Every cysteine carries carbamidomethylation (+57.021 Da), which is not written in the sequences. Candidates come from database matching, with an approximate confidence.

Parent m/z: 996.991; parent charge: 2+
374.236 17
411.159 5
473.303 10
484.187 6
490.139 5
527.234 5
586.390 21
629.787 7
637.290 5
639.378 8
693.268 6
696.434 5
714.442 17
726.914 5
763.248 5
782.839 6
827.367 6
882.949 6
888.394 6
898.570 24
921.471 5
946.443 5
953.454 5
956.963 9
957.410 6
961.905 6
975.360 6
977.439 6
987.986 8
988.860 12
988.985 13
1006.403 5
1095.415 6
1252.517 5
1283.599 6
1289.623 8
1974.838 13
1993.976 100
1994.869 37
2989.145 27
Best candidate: SM[+15.9949]ENNQDLM[+15.9949]AIQIVNLK (prob. 90%)
Modified residues: oxidation on M2 and oxidation on M9 | Chemical formula: C82H141N23O30S2 | Calculated monoisotopic mass: 1991.9656 Da | Matched intensity: 24% | Cleavages seen: 6 of 16 | Precursor neutral mass: 1991.967 Da
Assigned peaks: {"y3": 374.236, "y4": 473.303, "y5": 586.390, "y6": 714.442, "y8": 898.570, "y16(2+)": 953.454, "b9": 1095.415, "y16-CH4SO(2+)": 921.471, "precursor-H2O(2+)": 987.986}

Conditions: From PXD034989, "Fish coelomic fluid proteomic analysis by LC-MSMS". Proteins were cut into peptides with trypsin. The instrument was timsTOF Pro.